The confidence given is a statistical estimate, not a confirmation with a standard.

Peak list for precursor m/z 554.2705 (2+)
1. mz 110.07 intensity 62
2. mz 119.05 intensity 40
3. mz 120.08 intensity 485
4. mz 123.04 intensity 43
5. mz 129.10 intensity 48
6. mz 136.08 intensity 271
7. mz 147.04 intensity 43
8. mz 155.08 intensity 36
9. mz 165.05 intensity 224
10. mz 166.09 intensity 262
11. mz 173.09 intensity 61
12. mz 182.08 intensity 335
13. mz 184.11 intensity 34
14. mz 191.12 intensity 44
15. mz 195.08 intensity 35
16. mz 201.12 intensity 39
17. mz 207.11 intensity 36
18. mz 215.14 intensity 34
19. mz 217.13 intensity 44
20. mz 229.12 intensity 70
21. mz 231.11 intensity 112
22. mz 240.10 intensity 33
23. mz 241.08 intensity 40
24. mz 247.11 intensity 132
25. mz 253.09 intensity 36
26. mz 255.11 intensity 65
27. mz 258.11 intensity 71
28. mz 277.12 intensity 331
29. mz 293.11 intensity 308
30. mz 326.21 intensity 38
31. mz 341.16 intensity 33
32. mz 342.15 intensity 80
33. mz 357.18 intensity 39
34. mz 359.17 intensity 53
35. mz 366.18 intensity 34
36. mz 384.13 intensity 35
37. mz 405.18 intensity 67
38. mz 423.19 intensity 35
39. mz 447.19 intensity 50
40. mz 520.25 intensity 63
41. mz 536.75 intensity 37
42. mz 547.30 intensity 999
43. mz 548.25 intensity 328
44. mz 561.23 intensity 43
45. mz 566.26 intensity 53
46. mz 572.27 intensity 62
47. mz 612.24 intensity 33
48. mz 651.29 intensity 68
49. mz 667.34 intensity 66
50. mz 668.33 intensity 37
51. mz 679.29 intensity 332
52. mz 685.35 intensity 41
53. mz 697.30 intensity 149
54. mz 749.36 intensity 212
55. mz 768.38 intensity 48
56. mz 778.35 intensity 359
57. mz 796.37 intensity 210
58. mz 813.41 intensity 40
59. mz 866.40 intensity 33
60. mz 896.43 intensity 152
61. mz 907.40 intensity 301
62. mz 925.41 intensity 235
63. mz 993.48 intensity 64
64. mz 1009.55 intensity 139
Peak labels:
166.09 → y1 +F
423.19 → y3 +QE
229.12 → b2 +VE
357.18 → b3 +Q
572.27 → b5 +NT
685.35 → b6 +L
813.41 → b7 +Q
277.12 → y2-H2O
405.18 → y3-H2O
667.34 → b6-H2O
668.33 → b6-NH3
201.12 → a2
120.08 → Imm-F
Candidate peptides:
#1 VEQNTLQEF	0.99
Molecular formula: C48H74N12O18
Bonds covered: 6 of 8
Protein match: SH3 domain-binding glutamic acid-rich-like protein 3 (SH3BGRL3, Q9H299)
Residues: 81-89
Precursor neutral mass: 1106.526 Da

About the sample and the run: The sample was prepared from Homo sapiens. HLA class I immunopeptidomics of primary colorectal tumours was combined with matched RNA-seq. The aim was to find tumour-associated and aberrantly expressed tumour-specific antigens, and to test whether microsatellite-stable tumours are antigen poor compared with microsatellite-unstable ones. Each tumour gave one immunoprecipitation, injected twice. Experimental condition: material: primary tumor tissue (sigmoid colon); clinical group: colon adenocarcinoma; extract: HLA class I peptides (W6/32 immunoprecipitation). No protease was added before measurement. Mass spectrometer: Orbitrap Ascend.